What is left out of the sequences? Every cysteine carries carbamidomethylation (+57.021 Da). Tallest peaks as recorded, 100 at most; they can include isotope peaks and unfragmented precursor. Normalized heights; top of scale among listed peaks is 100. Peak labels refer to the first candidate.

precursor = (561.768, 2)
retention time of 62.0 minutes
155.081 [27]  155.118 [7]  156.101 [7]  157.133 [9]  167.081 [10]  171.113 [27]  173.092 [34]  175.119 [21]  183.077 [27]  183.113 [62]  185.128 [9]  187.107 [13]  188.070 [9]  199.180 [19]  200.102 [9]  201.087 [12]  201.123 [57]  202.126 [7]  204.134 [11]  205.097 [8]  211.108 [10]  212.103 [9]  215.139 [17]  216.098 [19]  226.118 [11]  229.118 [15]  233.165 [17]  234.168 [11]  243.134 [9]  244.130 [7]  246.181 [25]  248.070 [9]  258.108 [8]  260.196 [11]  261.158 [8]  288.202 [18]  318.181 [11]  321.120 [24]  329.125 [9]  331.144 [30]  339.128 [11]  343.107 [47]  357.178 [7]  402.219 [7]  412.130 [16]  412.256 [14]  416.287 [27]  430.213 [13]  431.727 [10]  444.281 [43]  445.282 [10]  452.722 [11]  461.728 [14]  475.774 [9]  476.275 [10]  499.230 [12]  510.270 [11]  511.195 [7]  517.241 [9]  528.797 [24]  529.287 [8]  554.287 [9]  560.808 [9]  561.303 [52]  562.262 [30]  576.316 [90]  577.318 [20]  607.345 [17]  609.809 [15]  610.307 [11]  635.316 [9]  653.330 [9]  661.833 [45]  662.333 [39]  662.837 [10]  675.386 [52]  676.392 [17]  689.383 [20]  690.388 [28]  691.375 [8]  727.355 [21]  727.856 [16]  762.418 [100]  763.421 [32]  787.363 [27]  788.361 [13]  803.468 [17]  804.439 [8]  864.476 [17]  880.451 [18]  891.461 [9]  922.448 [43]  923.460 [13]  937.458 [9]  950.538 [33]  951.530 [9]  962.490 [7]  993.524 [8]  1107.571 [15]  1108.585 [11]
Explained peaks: {"173.09": "a2", "183.08": "b2-H2O", "201.09": "b2", "246.18": "y2", "331.14": "int CGL", "343.11": "b3-H2O", "416.29": "y4", "430.21": "int VCGL", "452.72": "y8-H2O²⁺", "461.73": "y8²⁺", "576.32": "y5", "577.32": "y5 M+1", "675.39": "y6", "676.39": "y6 M+1", "762.42": "y7", "763.42": "y7 M+1", "922.45": "y8"}
Candidate sequences:
* EACSVCGLVK: 0.99
Modified residues: only the fixed ones
Monoisotopic mass: 1121.5209 Da
Intensity explained: 31%
Bonds covered: 6 of 9
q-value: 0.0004
Protein: Uncharacterized protein (aq_1333, O67352)
Protein positions: 128-137
Stretches of unproven order: E1-A2, G7-L8, V9-K10

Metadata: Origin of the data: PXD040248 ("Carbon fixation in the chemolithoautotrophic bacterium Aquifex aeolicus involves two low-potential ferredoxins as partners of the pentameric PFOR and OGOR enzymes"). The sample was prepared from Aquifex aeolicus. Sample conditions: strain: VF5; material: cells; medium: SME mineral medium with thiosulfate under H2/CO2; time: late exponential phase; extract: total protein extract (5% SDS), S-Trap digestion. Digest: trypsin. Fragmentation was carried out by HCD, with Q Exactive as the instrument.